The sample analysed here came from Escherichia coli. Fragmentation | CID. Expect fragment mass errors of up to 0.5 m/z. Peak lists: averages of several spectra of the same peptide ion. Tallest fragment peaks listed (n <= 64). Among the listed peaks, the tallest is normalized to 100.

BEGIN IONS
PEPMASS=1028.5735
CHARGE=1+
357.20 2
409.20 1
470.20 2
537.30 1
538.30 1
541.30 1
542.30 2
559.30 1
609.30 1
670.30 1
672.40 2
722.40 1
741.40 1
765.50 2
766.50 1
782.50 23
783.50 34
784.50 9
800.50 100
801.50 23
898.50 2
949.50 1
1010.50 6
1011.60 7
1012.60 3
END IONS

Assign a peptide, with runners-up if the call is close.
IDQLLAEAR
Confidence in the match: very strong

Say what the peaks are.
* 800.50 = y7
* 783.50 = b7
* 782.50 = y7-18
* 765.50 = b7-18
* 1010.50 = prec-18
* 1011.60 = prec-17
* 766.50 = b7-18 isotope
* 784.50 = b7 isotope
* 801.50 = y7 isotope

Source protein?
Pyruvate dehydrogenase E1 component (aceE, P0AFG8), residues 37 to 45.